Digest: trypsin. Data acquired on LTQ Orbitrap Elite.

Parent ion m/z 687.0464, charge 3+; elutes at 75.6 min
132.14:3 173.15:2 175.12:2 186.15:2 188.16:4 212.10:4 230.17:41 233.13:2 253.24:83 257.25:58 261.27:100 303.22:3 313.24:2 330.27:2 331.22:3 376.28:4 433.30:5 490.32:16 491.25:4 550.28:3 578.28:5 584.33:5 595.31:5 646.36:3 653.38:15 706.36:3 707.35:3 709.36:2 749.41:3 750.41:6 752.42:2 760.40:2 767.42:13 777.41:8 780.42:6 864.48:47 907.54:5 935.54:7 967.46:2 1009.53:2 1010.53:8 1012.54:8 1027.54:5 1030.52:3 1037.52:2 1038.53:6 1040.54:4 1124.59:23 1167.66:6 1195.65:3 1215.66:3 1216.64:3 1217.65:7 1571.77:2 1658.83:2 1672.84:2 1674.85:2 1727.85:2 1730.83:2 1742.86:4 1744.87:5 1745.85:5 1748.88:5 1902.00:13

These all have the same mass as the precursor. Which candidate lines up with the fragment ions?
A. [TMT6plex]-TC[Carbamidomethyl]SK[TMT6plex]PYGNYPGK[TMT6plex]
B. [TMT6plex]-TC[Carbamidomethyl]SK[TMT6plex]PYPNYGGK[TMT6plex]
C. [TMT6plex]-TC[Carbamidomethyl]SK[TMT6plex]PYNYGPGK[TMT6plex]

Final answer: B, [TMT6plex]-TC[Carbamidomethyl]SK[TMT6plex]PYPNYGGK[TMT6plex]. Matched b and y ions: 10 for A, 13 for B and 10 for C.

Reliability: near certain, 99%
Explained peaks:
864.48 y6
230.17 cleaved tag
1124.59 y8
490.32 y3
653.38 y4
767.42 y5
935.54 b4
1167.66 a6
1027.54 y7
907.54 a4
433.30 y2
578.28 b3
491.25 b2
376.28 y1
1195.65 b6
331.22 b1
550.28 a3
303.22 a1